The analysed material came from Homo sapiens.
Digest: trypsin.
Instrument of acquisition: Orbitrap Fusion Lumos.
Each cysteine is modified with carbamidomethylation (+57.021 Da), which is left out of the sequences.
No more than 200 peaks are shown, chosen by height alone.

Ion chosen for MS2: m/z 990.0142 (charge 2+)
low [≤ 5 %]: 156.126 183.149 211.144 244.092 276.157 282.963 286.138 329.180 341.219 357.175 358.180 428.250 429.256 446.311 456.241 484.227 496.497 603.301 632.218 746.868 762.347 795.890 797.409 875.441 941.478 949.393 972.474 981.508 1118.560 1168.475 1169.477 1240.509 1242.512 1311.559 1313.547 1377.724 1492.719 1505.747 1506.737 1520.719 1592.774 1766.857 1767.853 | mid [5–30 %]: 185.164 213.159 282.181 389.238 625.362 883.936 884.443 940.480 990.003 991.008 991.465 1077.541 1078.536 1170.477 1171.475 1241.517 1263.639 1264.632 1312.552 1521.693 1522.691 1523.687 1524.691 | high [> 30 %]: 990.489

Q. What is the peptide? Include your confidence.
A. VLSSSEISVHWEHVLEK - firm, 99%

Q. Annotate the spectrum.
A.
y2 +EK: 276.157
y3 +L: 389.238
y5 +HV: 625.362
y7 +WE: 940.480
y8 +H: 1077.541
y10 +SV: 1263.639
y12 +EI: 1505.747
y13 +S: 1592.774
y15 +SS: 1766.857
y15^2: 883.936
b2 +VL: 213.159
b6: 603.301
b14^2: 795.890
b3-18: 282.181
b5-18: 456.241
a2: 185.164
p-17^2: 981.508
p^2: 990.003
y15^2+i: 884.443
y7+i: 941.478
y8+i: 1078.536
y10+i: 1264.632
y15+i: 1767.853